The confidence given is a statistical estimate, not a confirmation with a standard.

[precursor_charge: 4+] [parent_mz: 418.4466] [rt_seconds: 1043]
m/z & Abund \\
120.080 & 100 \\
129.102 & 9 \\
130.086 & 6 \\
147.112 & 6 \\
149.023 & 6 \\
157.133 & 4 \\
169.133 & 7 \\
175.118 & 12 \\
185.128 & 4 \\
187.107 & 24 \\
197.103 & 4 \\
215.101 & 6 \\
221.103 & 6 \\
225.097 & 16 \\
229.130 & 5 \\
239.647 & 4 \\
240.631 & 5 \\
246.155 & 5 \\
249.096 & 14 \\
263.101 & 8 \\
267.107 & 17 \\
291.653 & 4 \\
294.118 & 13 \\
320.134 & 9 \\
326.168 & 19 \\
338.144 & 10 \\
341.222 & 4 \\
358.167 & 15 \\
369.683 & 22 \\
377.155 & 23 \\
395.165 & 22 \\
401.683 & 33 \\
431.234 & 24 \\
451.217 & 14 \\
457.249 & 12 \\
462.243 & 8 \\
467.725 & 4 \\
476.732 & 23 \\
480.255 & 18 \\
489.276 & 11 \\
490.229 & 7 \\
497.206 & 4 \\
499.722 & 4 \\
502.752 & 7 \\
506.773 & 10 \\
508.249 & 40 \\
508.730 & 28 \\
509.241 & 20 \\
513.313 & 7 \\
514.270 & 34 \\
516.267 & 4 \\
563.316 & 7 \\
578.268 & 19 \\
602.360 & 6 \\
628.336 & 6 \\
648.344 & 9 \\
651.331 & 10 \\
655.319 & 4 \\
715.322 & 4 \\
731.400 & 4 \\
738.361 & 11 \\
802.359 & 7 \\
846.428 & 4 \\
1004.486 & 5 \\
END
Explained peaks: 175.118 (y1) | 246.155 (y2) | 431.234 (y4) | 578.268 (y5) | 715.322 (y6) | 358.167 (y6^2) | 802.359 (y7) | 401.683 (y7^2) | 451.217 (y8^2) | 508.730 (y9^2) | 267.107 (b2) | 338.144 (b3) | 395.165 (b4) | 508.249 (b5) | 655.319 (b6) | 229.130 (y2-NH3) | 514.270 (y5-CH4SO) | 651.331 (y6-CH4SO) | 326.168 (y6-CH4SO^2) | 738.361 (y7-CH4SO) | 369.683 (y7-CH4SO^2) | 476.732 (y9-CH4SO^2) | 499.722 (y9-H2O^2) | 249.096 (b2-H2O) | 320.134 (b3-H2O) | 377.155 (b4-H2O) | 480.255 (a5) | 187.107 (internal VS) | 197.103 (internal SH-CO) | 215.101 (internal DV) | 225.097 (internal SH) | 263.101 (internal FD) | 120.080 (imm. F)
Best candidate: EHAGLFDVSHM[+15.9949]GQAR, probability 0.99
Monoisotopic mass: 1669.7631 Da; Precursor error: -3.5 ppm; Share of listed intensity explained: 74%; Bonds covered: 12 of 14; Measured neutral mass: 1669.757 Da; Residues the ladder does not order: E1-H2, G12-Q13

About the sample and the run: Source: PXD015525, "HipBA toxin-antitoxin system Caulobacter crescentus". Biological source: Caulobacter vibrioides NA1000. Sample details: strain: NA1000; material: cells; genotype: wild type; time: exponential phase; medium: PYE; extract: SCX fraction, IMAC phosphopeptide enrichment. Proteolytic enzyme: trypsin. MS instrument: Q Exactive | fragmentation: HCD.